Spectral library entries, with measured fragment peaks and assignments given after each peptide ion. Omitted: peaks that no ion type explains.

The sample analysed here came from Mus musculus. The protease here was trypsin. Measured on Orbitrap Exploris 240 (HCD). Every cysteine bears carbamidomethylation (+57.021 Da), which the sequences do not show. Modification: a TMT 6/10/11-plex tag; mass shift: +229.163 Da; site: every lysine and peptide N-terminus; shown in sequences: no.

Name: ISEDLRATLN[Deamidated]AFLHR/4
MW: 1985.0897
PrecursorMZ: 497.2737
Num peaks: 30
110.0698 26 imm. H
112.0853 6 imm. R-17
120.0790 100 imm. F
157.1070 4 y1-18
158.0899 5 y1-17
175.1162 37 y1
213.1320 7 y3(2+)
230.1668 22 tag ion
251.1466 9 int(LH)
286.6643 6 y4(2+)
295.1462 11 y2-17
312.1730 38 y2
315.2545 5 a1
343.2489 14 b1
425.2551 55 y3
430.2793 9 b2
442.2694 6 int(LRAT)
472.2681 20 b6(2+)
507.7846 6 b7(2+)
549.3029 10 b8-18(2+)
558.3070 19 b8(2+)
572.3212 43 y4
614.8494 8 b9(2+)
626.3301 5 y5-17
643.3572 15 y5
672.3609 58 b10(2+)
674.3434 69 b4
707.8798 17 b11(2+)
758.3817 13 y6
926.5001 6 b6-17
ID confidence: confident, 99%

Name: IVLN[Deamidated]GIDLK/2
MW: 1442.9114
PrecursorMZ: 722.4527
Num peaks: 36
185.1619 2 int(VL-28)
213.1563 2 int(VL)
230.1664 100 tag ion
286.1350 4 int(LN[Deamidated]G)
315.2542 39 a1
343.2488 72 b1
376.2700 34 y1
401.1602 5 int(N[Deamidated]GID)
414.3217 10 a2
442.3160 61 b2
489.3524 78 y2
527.4030 6 a3
555.3981 35 b3
587.3506 2 y3-17
604.3774 20 y3
670.4232 94 b4
699.4489 3 y4-18
713.4471 3 precursor-18(2+)
717.4592 6 y4
727.4427 14 b5
756.4700 3 y5-18
774.4792 96 y5
812.5318 3 a6
840.5269 5 b6
871.4941 4 y6-18
872.4791 6 y6-17
889.5045 55 y6
937.5385 1 b7-18
955.5498 27 b7
984.5789 2 y7-18
985.5689 1 y7-17
1002.5864 26 y7
1040.6368 2 a8
1068.6349 5 b8
1083.6443 2 y8-18
1101.6530 22 y8
ID confidence: confident, 99%